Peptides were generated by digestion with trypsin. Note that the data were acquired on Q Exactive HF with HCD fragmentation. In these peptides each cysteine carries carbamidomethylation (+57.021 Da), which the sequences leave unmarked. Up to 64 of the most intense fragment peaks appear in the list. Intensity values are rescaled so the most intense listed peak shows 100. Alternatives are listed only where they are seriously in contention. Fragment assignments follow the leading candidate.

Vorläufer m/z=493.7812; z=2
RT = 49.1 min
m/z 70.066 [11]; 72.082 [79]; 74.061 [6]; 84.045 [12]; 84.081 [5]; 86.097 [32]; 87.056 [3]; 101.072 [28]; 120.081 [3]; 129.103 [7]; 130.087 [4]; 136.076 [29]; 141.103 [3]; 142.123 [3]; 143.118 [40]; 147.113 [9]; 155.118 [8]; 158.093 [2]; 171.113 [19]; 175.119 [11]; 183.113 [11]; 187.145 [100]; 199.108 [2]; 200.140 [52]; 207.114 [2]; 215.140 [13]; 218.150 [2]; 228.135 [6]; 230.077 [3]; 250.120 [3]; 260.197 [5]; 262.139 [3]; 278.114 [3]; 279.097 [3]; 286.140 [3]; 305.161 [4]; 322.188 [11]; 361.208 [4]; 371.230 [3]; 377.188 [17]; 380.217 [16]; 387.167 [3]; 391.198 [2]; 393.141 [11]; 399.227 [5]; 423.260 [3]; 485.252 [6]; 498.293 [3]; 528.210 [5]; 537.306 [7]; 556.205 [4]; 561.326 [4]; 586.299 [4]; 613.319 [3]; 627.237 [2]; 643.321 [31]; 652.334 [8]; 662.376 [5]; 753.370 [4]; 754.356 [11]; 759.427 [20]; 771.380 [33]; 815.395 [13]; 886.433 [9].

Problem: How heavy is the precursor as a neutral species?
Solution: The neutral mass is 985.548 Da, from (m/z − 1.00728) × 2.

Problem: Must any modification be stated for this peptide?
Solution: No.

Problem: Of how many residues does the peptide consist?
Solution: Peptide length = 9 residues.

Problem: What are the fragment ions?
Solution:
mz,ion
70.066,imm. P
72.082,imm. V
74.061,imm. T
84.081,imm. K-NH3
86.097,imm. L/I
87.056,a1
129.103,y1-H2O
130.087,y1-NH3
147.113,y1
200.140,a2
228.135,b2
262.139,y2
286.140,int PTS
361.208,y3
380.217,y7++
399.227,int LPTS
498.293,int PTSIV
561.326,y5
613.319,int PTSIVD
662.376,y6
759.427,y7

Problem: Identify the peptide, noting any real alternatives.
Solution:
- NLPTSIVDK | very strong
Apparently also in the isolation window: TLQGTYFR (2+), giving y1 175.119, b2 215.140, y2 322.188, y3 485.252, y4 586.299, y5 643.321, y6 771.380